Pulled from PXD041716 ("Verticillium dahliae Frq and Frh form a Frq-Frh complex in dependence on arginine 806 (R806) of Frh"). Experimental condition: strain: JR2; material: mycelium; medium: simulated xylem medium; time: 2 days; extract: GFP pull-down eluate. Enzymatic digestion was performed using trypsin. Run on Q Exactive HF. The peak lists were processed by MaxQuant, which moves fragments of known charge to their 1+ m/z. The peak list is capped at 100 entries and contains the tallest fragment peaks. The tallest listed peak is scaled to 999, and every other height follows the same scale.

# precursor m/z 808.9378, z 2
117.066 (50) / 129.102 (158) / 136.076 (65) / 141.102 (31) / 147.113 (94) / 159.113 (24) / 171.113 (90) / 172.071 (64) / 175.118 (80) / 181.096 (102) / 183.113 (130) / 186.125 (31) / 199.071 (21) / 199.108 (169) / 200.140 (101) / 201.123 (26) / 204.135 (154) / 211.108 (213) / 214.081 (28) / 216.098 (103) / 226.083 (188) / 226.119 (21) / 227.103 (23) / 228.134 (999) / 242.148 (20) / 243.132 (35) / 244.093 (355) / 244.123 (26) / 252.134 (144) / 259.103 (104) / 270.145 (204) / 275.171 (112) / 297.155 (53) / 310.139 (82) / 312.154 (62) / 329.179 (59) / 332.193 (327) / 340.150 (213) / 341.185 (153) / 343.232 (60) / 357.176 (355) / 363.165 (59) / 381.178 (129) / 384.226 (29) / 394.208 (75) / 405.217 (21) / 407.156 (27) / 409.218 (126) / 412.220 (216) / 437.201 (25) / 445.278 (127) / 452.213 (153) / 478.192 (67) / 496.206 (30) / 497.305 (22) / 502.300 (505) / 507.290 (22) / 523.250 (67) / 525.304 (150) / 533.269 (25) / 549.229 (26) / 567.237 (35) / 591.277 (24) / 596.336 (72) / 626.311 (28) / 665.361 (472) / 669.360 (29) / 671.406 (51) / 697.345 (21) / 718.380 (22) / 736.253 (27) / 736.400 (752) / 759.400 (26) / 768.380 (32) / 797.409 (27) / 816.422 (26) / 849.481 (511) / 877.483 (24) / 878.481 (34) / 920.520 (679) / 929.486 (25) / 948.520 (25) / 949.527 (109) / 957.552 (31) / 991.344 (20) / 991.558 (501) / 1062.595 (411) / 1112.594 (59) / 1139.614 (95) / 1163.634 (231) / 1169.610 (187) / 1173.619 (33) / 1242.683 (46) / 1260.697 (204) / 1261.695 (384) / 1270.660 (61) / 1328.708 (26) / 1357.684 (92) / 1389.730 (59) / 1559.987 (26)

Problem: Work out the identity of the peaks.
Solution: {"y1": 147.113, "y2": 204.135, "y3": 275.171, "y4": 332.193, "y5": 445.278, "y6": 502.300, "y7": 665.361, "y8": 736.400, "y9": 849.481, "y10": 920.520, "y11": 991.558, "y12": 1062.595, "y13": 1163.634, "y14": 1260.697, "y15": 1389.730, "b2": 228.134, "b3": 357.176, "b6": 626.311, "b7": 697.345, "b8": 768.380, "y1-H2O": 129.102, "y2-H2O": 186.125, "y14-H2O": 1242.683, "b2-NH3": 211.108, "b3-NH3": 340.150, "b4-NH3": 437.201, "a2": 200.140, "a3": 329.179, "a7": 669.360, "int. GL": 171.113, "int. PT-H2O": 181.096, "int. PT": 199.108, "int. NE-CO": 216.098, "int. NE-H2O": 226.083, "int. EP": 227.103, "int. LGA": 242.148, "int. NE": 244.093, "int. PTA-H2O": 252.134, "int. PTA": 270.145, "int. PTAAA": 412.220, "int. PTAAAI": 525.304, "imm(Y)": 136.076}

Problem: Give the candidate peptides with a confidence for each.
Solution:
1) INEPTAAAIAYGLGAGK - very strong, 99%